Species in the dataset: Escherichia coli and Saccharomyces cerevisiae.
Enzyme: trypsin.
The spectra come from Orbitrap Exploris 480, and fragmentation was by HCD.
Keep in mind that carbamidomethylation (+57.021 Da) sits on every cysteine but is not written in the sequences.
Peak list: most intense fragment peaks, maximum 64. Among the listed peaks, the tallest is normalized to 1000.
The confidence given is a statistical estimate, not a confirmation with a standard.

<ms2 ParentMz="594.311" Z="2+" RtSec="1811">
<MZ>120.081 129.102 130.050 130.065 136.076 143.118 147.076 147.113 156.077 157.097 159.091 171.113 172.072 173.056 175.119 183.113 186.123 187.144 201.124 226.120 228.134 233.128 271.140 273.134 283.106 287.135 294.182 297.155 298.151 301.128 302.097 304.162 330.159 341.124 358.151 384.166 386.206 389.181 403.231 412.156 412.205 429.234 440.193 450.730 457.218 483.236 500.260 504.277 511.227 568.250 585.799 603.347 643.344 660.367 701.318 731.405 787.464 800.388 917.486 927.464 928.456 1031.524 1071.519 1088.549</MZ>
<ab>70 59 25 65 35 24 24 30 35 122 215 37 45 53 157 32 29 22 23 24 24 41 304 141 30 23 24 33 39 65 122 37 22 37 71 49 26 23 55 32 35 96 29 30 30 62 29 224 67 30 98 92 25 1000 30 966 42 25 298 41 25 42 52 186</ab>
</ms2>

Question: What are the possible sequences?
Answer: VGNWAGVTVER
Assignment confidence: confident

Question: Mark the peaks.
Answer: 129.10 a2; 157.10 b2; 159.09 imm W; 172.07 internal GN; 175.12 y1; 183.11 internal VT-H2O; 201.12 internal VT; 228.13 internal AGV; 271.14 b3; 273.13 internal NW-CO; 287.14 y2-NH3; 301.13 internal NW; 304.16 y2; 358.15 internal GNW; 386.21 y3-NH3; 403.23 y3; 429.23 internal VTVE; 440.19 b4-NH3; 450.73 y8-NH3(2+); 457.22 b4; 504.28 y4; 511.23 b5-NH3; 568.25 b6-NH3; 585.80 precursor-NH3(2+); 603.35 y5; 643.34 y6-NH3; 660.37 y6; 731.41 y7; 917.49 y8; 1031.52 y9; 1071.52 y10-NH3; 1088.55 y10

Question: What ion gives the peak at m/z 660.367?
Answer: m/z 660.367 is assigned as y6, that is, the last 6 residues (GVTVER), charge 1+.

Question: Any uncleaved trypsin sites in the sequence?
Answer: No site was missed.

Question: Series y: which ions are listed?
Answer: y1, y2, y3, y4, y5, y6, y7, y8, y9 and y10.

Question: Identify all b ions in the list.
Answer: b2, b3 and b4.